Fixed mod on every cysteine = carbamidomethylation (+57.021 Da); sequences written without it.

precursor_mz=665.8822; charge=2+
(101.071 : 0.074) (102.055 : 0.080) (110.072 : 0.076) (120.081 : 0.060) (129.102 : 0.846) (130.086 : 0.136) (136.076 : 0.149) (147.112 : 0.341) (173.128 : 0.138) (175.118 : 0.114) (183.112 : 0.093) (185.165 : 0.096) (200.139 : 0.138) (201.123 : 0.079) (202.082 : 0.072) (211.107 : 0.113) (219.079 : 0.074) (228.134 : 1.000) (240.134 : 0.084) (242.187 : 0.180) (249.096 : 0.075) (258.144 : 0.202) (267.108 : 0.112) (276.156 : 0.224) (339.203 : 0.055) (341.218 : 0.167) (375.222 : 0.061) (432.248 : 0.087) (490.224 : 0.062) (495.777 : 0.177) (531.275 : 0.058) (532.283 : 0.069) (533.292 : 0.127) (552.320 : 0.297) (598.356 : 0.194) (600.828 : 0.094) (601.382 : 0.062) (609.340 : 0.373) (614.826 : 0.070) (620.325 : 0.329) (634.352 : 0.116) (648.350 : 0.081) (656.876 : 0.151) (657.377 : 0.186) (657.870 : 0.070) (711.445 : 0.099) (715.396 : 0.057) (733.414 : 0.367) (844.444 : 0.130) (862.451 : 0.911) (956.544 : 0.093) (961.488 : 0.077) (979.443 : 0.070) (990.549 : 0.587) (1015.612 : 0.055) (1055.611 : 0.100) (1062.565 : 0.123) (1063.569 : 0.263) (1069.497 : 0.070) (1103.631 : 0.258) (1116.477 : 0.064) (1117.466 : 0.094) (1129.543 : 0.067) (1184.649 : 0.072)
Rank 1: LNLKEISTGVEK 99%
Modifications: none; Formula: C58H103N15O20; Theoretical neutral mass: 1329.7504 Da; Bond coverage: 11 of 11; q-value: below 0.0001; Protein's organism: Bacteroides intestinalis
Fragment matches:
immonium E: 102.055
y1-H2O: 129.102
y1-NH3: 130.086
y1: 147.112
int(IS-CO): 173.128
int(IS-H2O): 183.112
a2: 200.139
int(IS): 201.123
b2-NH3: 211.107
b2: 228.134
int(LK): 242.187
y2-H2O: 258.144
y2: 276.156
b3: 341.218
y3: 375.222
y4: 432.248
y9^2: 495.777
y5: 533.292
y10^2: 552.320
b5: 598.356
y11-NH3^2: 600.828
y11^2: 609.340
y6: 620.325
parent-H2O^2: 656.876
parent-NH3^2: 657.377
b6: 711.445
y7-H2O: 715.396
y7: 733.414
y8-H2O: 844.444
y8: 862.451
b9: 956.544
y9: 990.549
b10: 1055.611
y10: 1103.631
b11: 1184.649

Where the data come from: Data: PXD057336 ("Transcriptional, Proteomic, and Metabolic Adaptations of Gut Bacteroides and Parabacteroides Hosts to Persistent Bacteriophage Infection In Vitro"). For digestion, trypsin was used. Peptides were fragmented with HCD and the spectra were recorded on Orbitrap Exploris 480.